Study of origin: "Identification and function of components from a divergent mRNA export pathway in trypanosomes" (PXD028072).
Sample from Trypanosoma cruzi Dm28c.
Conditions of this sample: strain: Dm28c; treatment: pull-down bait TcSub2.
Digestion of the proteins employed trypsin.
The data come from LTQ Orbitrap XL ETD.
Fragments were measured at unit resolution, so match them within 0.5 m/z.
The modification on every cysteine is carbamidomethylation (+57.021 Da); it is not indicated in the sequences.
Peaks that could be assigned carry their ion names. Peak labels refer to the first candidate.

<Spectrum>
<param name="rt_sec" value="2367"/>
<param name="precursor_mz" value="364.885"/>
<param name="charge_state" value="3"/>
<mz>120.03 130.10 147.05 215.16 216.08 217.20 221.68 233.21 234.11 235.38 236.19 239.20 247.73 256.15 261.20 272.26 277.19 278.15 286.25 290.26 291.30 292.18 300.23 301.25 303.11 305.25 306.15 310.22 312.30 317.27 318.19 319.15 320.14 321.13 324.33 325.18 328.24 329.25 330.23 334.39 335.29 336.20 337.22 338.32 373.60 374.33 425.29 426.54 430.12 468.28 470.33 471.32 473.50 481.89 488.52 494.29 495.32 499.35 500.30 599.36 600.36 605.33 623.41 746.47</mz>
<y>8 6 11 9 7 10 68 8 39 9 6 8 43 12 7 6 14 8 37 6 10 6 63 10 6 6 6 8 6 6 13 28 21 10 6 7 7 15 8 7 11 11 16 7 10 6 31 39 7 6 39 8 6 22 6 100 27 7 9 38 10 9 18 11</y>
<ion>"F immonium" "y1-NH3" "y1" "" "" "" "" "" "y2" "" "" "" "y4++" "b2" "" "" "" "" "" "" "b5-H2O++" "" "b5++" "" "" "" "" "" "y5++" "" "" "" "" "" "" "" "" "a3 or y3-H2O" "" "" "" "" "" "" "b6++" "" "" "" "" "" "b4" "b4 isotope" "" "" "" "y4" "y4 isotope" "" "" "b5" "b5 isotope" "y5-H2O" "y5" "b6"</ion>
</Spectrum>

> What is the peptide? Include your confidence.
* VRTLEFISK 99%

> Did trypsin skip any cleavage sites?
Count: 1. Location: after R2.

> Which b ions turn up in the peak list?
b2, b4, b5 and b6.

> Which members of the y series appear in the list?
y1, y2, y4 and y5.

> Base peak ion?
The identity of the m/z 494.29 peak is y4: the last 4 residues (FISK), charge 1+.